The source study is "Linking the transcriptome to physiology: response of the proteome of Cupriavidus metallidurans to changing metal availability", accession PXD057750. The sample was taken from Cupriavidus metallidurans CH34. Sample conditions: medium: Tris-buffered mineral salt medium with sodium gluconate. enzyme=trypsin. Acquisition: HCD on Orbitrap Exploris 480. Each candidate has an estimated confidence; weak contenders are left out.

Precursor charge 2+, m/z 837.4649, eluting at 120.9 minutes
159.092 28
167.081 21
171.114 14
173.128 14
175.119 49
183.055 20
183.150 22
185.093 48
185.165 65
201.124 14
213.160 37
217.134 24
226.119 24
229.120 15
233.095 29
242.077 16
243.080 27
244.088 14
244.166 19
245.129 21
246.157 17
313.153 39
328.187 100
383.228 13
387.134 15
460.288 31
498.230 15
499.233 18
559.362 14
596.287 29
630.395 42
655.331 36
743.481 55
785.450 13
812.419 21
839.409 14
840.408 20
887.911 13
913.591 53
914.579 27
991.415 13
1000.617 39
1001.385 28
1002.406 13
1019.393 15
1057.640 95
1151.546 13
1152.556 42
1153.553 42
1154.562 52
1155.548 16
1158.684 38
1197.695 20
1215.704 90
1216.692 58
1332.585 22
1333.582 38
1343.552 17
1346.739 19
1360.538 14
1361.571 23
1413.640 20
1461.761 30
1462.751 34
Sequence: VLDMGTGSGILAVTIAR
Probability correct: 99%
Other contenders: n/a
Calculated mass: 1672.9182 Da | Precursor error: -1.8 ppm | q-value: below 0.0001 | Source protein: Release factor glutamine methyltransferase (prmC, Q1LIF1) | Measured neutral mass: 1672.915 Da
Fragment matches: 328.187: b3, 1057.640: y11, 1215.704: y13, 185.165: a2, 743.481: y7, 913.591: y9, 175.119: y1, 630.395: y6, 1000.617: y10, 1158.684: y12, 213.160: b2, 460.288: y4, 1461.761: y15, 1197.695: y13-H2O, 1346.739: y14, 246.157: y2, 229.120: int(LD), 173.128: int(VT-CO), 559.362: y5, 171.114: int(GI), 201.124: int(VT)